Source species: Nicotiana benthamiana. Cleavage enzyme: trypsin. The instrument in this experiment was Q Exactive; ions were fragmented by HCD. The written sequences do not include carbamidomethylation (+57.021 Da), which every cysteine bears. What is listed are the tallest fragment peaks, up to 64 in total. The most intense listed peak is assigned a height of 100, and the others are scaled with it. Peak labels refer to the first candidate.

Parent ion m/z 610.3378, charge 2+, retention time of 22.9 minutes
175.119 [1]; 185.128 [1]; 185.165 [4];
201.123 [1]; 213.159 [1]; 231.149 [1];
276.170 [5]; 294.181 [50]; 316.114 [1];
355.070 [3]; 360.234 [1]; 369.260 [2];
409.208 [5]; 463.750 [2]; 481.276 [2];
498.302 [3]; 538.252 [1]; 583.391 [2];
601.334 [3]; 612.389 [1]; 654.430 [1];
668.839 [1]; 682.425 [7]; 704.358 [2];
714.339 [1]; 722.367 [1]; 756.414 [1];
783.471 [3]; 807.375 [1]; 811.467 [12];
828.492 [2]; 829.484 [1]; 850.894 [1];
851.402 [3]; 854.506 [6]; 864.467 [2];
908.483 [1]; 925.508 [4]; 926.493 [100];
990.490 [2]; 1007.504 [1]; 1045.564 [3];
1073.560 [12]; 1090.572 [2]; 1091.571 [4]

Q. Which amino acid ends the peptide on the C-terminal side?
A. K = lysine.

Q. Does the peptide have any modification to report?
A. Affirmative: deamidation on Q7.

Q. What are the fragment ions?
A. 294.181 -> y(2), 409.208 -> y(3), 538.252 -> y(4), 722.367 -> y(6), 213.159 -> b(2), 369.260 -> b(3), 498.302 -> b(4), 682.425 -> b(6), 811.467 -> b(7), 926.493 -> b(8), 463.750 -> b(8)++, 1073.560 -> b(9), 276.170 -> y(2)-H2O, 704.358 -> y(6)-H2O, 990.490 -> y(8)-NH3, 481.276 -> b(4)-NH3, 908.483 -> b(8)-H2O, 185.165 -> a(2), 654.430 -> a(6), 783.471 -> a(7), 1045.564 -> a(9), 601.334 -> parent-H2O++, 185.128 -> internal-IA, 316.114 -> internal-AQ[Deamidated]D

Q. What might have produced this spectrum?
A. LVREIAQ[Deamidated]DFK [99%]

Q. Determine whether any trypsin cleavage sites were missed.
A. The peptide has 1, after R3.

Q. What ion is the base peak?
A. m/z 926.493: b(8), the first 8 residues (LVREIAQD), charge 1+.

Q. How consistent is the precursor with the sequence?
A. Using the theoretical m/z of 610.3377, one obtains an error of +0.2 ppm.

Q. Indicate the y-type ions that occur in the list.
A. y2, y3, y4 and y6.